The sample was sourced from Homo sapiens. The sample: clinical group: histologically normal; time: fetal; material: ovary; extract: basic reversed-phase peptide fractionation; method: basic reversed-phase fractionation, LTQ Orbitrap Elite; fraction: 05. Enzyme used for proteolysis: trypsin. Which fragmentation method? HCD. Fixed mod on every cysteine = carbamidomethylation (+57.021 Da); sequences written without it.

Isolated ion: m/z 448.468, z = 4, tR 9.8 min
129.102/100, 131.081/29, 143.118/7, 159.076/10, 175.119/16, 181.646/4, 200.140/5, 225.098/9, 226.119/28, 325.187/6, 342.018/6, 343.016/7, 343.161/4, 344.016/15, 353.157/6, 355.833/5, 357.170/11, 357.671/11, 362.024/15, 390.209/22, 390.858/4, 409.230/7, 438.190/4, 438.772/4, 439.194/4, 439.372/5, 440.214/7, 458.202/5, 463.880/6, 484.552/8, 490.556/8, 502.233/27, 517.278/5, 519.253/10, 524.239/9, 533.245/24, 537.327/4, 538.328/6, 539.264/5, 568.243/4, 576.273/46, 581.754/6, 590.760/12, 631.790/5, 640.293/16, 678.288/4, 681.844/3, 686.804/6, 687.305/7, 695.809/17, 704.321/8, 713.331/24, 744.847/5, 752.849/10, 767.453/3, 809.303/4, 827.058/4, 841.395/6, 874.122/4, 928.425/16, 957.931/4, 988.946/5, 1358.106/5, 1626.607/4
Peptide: SAKPQVN(deam)HSQHGESQR
Posterior probability: 0.99
Mods: deamidation on N7; Calculated mass: 1789.8456 Da; Intensity explained: 57%; Backbone bonds with an ion: 14 of 15; Taxon: Homo sapiens; Observed mass: 1789.843 Da; Residues the ladder does not order: S1-A2
Peak labels: 131.081 -> a2; 159.076 -> b2; 175.119 -> y1; 200.140 -> int. AK; 225.098 -> int. HS; 226.119 -> int. PQ; 325.187 -> int. PQV; 343.161 -> int. QVN(deam); 353.157 -> int. HSQ; 355.833 -> y9(3+); 357.170 -> y6(2+); 390.209 -> y3; 439.194 -> int. VN(deam)HS; 440.214 -> int. PQVN(deam); 502.233 -> y13(3+); 519.253 -> y4; 524.239 -> y9-18(2+); 533.245 -> y9(2+); 576.273 -> y5; 581.754 -> y10-18(2+); 590.760 -> y10(2+); 640.293 -> y11(2+); 695.809 -> y12-17(2+); 704.321 -> y12(2+); 713.331 -> y6; 744.847 -> b14(2+); 752.849 -> y13(2+); 841.395 -> y7; 928.425 -> y8